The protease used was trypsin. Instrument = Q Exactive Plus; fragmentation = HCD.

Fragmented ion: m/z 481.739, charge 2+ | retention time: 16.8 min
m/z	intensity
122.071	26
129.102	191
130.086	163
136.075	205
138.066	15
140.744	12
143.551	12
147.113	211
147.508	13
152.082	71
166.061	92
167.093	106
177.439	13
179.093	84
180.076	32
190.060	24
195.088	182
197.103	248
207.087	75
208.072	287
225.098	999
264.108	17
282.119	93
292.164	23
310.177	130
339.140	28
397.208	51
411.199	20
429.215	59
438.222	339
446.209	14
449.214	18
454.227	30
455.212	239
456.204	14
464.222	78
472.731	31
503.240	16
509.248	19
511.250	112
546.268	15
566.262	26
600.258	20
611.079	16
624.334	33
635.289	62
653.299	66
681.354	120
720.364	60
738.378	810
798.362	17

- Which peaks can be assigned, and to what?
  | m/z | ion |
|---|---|
| 147.11 | y1 |
| 310.18 | y2 |
| 397.21 | y3 |
| 454.23 | y4 |
| 511.25 | y5 |
| 624.33 | y6 |
| 681.35 | y7 |
| 738.38 | y8 |
| 438.22 | y9^2+ |
| 225.10 | b2 |
| 282.12 | b3 |
| 339.14 | b4 |
| 509.25 | b6 |
| 566.26 | b7 |
| 653.30 | b8 |
| 129.10 | y1-H2O |
| 130.09 | y1-NH3 |
| 292.16 | y2-H2O |
| 720.36 | y8-H2O |
| 429.22 | y9-H2O^2+ |
| 207.09 | b2-H2O |
| 264.11 | b3-H2O |
| 635.29 | b8-H2O |
| 197.10 | a2 |
| 472.73 | precursor-H2O^2+ |
| 167.09 | HG-CO internal |
| 195.09 | HG internal |
| 136.08 | Y immonium |

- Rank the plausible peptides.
  SHGGLGGSYK
Match probability: 0.99
Lower-ranked matches: none

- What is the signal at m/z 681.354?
  That peak, m/z 681.354, is y7: the last 7 residues (GLGGSYK), charge 1+.

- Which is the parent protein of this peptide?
  Beta-crystallin B3 (CRYBB3, P19141), residues 16 to 25.

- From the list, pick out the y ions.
  y1, y2, y3, y4, y5, y6, y7, y8 and y9.